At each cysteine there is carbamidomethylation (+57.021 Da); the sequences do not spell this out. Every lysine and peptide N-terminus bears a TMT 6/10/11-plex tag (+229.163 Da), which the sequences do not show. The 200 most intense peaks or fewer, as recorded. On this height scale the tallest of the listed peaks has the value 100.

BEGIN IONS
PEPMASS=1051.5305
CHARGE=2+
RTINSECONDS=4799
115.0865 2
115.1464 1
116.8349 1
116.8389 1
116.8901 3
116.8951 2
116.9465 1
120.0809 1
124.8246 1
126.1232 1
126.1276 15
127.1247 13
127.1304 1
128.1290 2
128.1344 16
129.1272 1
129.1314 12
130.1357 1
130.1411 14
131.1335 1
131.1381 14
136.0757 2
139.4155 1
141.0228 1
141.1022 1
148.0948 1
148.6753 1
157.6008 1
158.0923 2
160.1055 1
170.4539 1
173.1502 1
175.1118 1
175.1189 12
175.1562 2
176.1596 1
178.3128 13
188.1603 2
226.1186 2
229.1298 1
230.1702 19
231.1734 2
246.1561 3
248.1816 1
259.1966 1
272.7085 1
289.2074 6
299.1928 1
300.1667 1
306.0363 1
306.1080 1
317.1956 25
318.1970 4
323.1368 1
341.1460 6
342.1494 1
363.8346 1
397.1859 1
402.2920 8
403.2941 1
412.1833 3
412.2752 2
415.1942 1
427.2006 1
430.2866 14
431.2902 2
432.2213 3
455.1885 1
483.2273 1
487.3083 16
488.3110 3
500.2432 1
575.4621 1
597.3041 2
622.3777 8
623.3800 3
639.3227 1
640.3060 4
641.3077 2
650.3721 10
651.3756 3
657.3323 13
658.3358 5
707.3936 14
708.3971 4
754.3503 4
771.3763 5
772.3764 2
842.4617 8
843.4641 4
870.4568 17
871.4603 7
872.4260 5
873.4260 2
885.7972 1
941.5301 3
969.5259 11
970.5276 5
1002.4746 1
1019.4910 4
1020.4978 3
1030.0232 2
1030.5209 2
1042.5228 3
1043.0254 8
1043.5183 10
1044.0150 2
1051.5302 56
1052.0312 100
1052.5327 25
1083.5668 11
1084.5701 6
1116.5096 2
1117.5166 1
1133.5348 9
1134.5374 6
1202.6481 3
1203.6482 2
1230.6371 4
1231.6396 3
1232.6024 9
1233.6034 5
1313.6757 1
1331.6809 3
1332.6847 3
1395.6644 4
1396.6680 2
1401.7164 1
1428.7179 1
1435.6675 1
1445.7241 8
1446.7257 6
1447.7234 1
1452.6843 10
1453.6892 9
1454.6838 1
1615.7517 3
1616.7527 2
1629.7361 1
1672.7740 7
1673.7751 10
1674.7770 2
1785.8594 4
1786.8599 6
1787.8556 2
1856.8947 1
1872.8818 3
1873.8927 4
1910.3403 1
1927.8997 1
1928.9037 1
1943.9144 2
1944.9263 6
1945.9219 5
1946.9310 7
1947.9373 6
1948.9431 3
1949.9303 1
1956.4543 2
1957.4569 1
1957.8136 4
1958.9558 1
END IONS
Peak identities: 175.1189 y1 +R, 246.1561 y2 +A, 317.1956 y3 +A, 432.2213 y4 +D, 657.3323 y6 +PQ, 771.3763 y7 +N, 872.4260 y8 +T, 1019.4910 y9 +F, 1133.5348 y10 +N, 1232.6024 y11 +V, 1395.6644 y12 +Y, 1452.6843 y13 +G, 1615.7517 y14 +Y, 1672.7740 y15 +G, 430.2866 b2 +SL, 487.3083 b3 +G, 650.3721 b4 +Y, 707.3936 b5 +G, 870.4568 b6 +Y, 969.5259 b7 +V, 1083.5668 b8 +N, 1230.6371 b9 +F, 1331.6809 b10 +T, 1445.7241 b11 +N, 1785.8594 b14 +PQD, 1856.8947 b15 +A, 158.0923 y1-NH3, 229.1298 y2-NH3, 300.1667 y3-NH3, 415.1942 y4-NH3, 639.3227 y6-H2O, 640.3060 y6-NH3, 754.3503 y7-NH3, 1116.5096 y10-NH3, 1435.6675 y13-NH3, 412.2752 b2-H2O, 1313.6757 b10-H2O, 289.2074 a1, 402.2920 a2, 622.3777 a4, 842.4617 a6, 941.5301 a7, 1202.6481 a9, 1042.5228 precursor-H2O^2+, 1043.0254 precursor-NH3^2+, 1051.5302 precursor^2+, 226.1186 int PQ, 341.1460 int PQD, 412.1833 int PQDA, 455.1885 int NPQD, 483.2273 int YGYV, 120.0809 imm(F), 136.0757 imm(Y), 230.1702 intact tag, 126.1232 tag reporter, 126.1276 tag reporter, 127.1247 tag reporter, 127.1304 tag reporter, 128.1290 tag reporter, 128.1344 tag reporter, 129.1272 tag reporter, 129.1314 tag reporter, 130.1357 tag reporter, 130.1411 tag reporter, 131.1335 tag reporter, 131.1381 tag reporter, 231.1734 intact tag 13C, 318.1970 y3 13C, 342.1494 int PQD 13C, 403.2941 a2 13C, 431.2902 b2 13C, 488.3110 b3 13C, 623.3800 a4 13C, 641.3077 y6-NH3 13C, 651.3756 b4 13C, 658.3358 y6 13C, 708.3971 b5 13C, 772.3764 y7 13C, 843.4641 a6 13C, 871.4603 b6 13C, 873.4260 y8 13C, 970.5276 b7 13C, 1020.4978 y9 13C, 1043.5183 precursor-NH3^2+ 13C, 1044.0150 precursor-NH3^2+ 13C2, 1052.0312 precursor^2+ 13C, 1052.5327 precursor^2+ 13C2, 1084.5701 b8 13C, 1117.5166 y10-NH3 13C, 1134.5374 y10 13C, 1203.6482 a9 13C, 1231.6396 b9 13C, 1233.6034 y11 13C, 1332.6847 b10 13C, 1396.6680 y12 13C, 1446.7257 b11 13C, 1447.7234 b11 13C2, 1453.6892 y13 13C, 1454.6838 y13 13C2, 1616.7527 y14 13C, 1673.7751 y15 13C, 1674.7770 y15 13C2, 1786.8599 b14 13C, 1787.8556 b14 13C2
Candidate: SLGYGYVNFTNPQDAAR
Probability correct: 99%
Modified residues: only the fixed ones; Calculated mass: 2101.0432 Da; Precursor mass error: +1.6 ppm; Matched intensity: 87%; Bond coverage: 14 of 16; Protein match: Polyadenylate-binding protein 2 (PAB2, P42731); Location: 76-92; Protein's organism: Arabidopsis thaliana; Precursor neutral mass: 2101.046 Da; Stretches of unproven order: S1-L2, P12-Q13

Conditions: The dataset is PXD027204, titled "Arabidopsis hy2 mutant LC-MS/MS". The sample was sourced from Arabidopsis thaliana. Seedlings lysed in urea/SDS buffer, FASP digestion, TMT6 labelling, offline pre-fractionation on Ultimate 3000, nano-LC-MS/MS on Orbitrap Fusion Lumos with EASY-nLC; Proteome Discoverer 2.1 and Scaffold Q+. Experimental condition: strain: Col-4; material: seedlings; genotype: wild type; medium: half-strength Murashige and Skoog, 1% sucrose, agar; fraction: 5. Digestion was done with trypsin. Mass spectrometer Orbitrap Fusion Lumos, fragmentation HCD.